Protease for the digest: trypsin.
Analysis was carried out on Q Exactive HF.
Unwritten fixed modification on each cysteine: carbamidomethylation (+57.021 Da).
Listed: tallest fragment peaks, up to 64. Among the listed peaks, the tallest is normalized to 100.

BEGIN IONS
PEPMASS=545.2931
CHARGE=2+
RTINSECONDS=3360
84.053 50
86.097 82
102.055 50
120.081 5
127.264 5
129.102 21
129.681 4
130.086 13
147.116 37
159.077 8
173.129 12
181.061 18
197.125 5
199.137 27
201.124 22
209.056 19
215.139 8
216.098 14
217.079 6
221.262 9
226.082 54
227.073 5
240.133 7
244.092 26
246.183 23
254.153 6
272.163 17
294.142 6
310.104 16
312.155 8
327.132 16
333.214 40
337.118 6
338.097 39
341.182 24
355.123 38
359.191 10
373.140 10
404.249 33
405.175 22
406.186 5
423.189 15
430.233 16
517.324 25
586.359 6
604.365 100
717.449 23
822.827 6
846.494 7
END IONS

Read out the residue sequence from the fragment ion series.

A neutral mass of 1088.572 Da follows from the precursor at m/z 545.2931 with charge 2+.

y ladder (C-terminus first), start = water + proton (19.018):
y1 147.116: +128.098 = K
y2 246.183: +99.067 = V
y3 333.214: +87.031 = S
y4 404.249: +71.035 = A
y6 604.365: +200.116 = a mass that would fit L/I + S, or T + V
y7 717.449: +113.084 = L/I
y8 846.494: +129.045 = E
Delta mass, final y ion to intact peptide (MH+): 243.08 = a mass that would fit D + Q, or E + N, or G + W

b ladder from the N-terminus, baseline proton = 1.007:
b2 244.092: +243.085 = a mass that would fit D + Q, or E + N, or G + W
b3 373.140: +129.048 = E

Sequence with mass gaps: (243.085 Da)EL(200.116 Da)ASVK. Mass does not tell L from I, so L stands for either.

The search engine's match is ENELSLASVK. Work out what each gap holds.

243.085 Da is EN, whose residues add up to 243.086.
200.116 Da is SL, whose residues add up to 200.116.
Its calculated mass is 1088.571 Da, and the precursor gives 1088.572.

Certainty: 99%
Marked peaks: 86.097 = L/I immonium | 102.055 = a1 | 129.102 = y1-18 | 130.086 = y1-17 | 147.116 = y1 | 159.077 = internal-AS | 173.129 = internal-LS-28 | 201.124 = internal-LS | 216.098 = a2 | 226.082 = b2-18 | 244.092 = b2 | 246.183 = y2 | 272.163 = internal-SLA | 333.214 = y3 | 355.123 = b3-18 | 359.191 = internal-SLAS | 373.140 = b3 | 404.249 = y4 | 586.359 = y6-18 | 604.365 = y6 | 717.449 = y7 | 846.494 = y8